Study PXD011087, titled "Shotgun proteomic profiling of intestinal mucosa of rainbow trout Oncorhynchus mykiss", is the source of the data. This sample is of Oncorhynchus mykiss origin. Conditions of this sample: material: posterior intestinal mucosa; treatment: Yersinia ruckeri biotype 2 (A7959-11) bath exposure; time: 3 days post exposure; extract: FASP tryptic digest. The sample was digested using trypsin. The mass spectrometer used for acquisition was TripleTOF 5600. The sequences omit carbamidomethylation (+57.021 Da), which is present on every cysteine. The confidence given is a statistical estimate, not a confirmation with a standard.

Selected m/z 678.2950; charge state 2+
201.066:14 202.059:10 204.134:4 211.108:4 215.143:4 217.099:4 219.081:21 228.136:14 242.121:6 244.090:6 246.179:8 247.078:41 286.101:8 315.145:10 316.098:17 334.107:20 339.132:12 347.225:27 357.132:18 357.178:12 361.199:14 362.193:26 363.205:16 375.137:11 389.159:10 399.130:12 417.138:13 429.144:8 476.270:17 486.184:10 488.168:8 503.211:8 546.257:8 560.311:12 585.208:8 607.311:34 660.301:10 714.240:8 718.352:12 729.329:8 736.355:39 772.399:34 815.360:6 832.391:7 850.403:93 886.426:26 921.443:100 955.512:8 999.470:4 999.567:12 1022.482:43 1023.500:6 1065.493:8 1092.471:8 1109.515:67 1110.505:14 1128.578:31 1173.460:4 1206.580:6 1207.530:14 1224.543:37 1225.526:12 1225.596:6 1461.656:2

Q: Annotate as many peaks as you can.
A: 246.179 (y2), 347.225 (y3), 476.270 (y4), 607.311 (y5), 736.355 (y6), 850.403 (y7), 921.443 (y8), 1022.482 (y9), 1109.515 (y10), 1224.543 (y11), 247.078 (b2), 334.107 (b3), 718.352 (y6-H2O), 832.391 (y7-H2O), 546.257 (y10-H2O^2+), 1207.530 (y11-NH3), 316.098 (b3-H2O), 417.138 (b4-H2O), 219.081 (a2)

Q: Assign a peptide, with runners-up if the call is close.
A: MDSTANEMETVK (0.99)

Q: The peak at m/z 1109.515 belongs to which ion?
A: The signal at m/z 1109.515 corresponds to y10, namely the last 10 residues (STANEMETVK), charge 1+.